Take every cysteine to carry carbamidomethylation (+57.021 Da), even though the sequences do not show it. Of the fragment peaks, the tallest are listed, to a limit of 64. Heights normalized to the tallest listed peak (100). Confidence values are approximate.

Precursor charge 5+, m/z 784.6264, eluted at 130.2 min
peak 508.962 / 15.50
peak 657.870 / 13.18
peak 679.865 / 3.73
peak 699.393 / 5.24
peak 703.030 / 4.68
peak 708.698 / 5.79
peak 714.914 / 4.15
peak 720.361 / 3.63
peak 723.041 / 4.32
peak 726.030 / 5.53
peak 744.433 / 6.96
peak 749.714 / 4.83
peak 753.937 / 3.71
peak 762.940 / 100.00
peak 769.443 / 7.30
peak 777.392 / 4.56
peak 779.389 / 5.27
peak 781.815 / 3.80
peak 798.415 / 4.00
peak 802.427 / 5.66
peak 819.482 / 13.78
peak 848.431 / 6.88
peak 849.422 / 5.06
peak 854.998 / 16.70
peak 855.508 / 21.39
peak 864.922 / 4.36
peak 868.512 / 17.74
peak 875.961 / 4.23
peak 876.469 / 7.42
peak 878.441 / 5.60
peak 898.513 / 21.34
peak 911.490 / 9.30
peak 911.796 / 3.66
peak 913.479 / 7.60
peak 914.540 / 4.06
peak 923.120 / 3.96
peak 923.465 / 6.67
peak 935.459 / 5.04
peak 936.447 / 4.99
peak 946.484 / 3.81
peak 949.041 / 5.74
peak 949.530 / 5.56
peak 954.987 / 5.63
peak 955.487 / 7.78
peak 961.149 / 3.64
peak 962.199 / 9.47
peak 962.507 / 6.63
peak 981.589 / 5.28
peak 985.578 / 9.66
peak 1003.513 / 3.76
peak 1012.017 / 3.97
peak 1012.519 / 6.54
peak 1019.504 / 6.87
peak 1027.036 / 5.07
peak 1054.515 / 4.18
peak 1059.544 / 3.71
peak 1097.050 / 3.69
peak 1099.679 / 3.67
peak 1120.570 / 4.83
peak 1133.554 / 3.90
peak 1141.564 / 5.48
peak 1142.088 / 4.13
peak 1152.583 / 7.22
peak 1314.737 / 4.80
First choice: VLKEVEAVIPDHCIFASNTSALPISEIAAVSKRPEK
Probability correct: 90%
Alternatives: none
Modified residues: only the fixed ones
Calculated mass: 3918.0925 Da
Bonds covered: 16 of 35
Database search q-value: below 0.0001
Protein: Trifunctional enzyme subunit alpha, mitochondrial (HADHA, P40939)
Species: Homo sapiens
Measured neutral mass: 3918.096 Da
Stretches of unproven order: V1-A7, P10-I14, P23-I24, S25-I27, A29-V30, S31-K36
Fragment assignments:
508.962 → y14³⁺
657.870 → y12²⁺
708.698 → b19³⁺
744.433 → y6
753.937 → y14-H2O²⁺
762.940 → y14²⁺
769.443 → b7
802.427 → b14²⁺
819.482 → y15²⁺
854.998 → y16²⁺
868.512 → b8
875.961 → b15²⁺
876.469 → b15²⁺ isotope
898.513 → y17²⁺
911.490 → b16²⁺
914.540 → y8
946.484 → b17-NH3²⁺
949.041 → y18²⁺
954.987 → b17²⁺
955.487 → b17²⁺ isotope
981.589 → b9
985.578 → y9
1003.513 → b18-NH3²⁺
1012.017 → b18²⁺
1012.519 → b18²⁺ isotope
1097.050 → b20-H2O²⁺
1141.564 → b21²⁺
1314.737 → y12

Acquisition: The study covers Homo sapiens and Mus musculus. Peptides were generated by digestion with trypsin. The experiment used Q Exactive as its mass spectrometer.